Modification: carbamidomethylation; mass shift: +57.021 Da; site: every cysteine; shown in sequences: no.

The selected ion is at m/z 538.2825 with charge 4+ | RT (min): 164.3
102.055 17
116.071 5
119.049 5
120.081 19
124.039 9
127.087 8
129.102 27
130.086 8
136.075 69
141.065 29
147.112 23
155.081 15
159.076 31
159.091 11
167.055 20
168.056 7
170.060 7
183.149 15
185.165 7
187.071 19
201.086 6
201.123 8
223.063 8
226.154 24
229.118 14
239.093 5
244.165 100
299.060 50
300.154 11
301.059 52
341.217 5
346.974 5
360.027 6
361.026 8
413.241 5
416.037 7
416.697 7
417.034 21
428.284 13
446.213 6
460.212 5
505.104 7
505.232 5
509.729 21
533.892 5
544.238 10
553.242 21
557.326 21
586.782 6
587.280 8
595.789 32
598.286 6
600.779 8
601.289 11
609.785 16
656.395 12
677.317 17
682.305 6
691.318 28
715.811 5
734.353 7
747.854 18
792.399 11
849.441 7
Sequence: GEIGPIANLDSLYLVEALPK with a calcium ion in place of two protons (+37.947 Da) (unlocalised) (0.40) / something unlisted (0.60)
Measured neutral mass: 2149.101 Da
Peak labels: 147.112: y1 | 244.165: y2 | 428.284: y4 | 557.326: y5 | 656.395: y6 | 792.399: y14^2 | 187.071: b2 | 300.154: b3 | 129.102: y1-18 | 130.086: y1-17 | 226.154: y2-18 | 159.076: a2 | 102.055: imm(E) | 136.075: imm(Y)

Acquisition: The peptides come from proteins digested with trypsin. Setup: Q Exactive, HCD.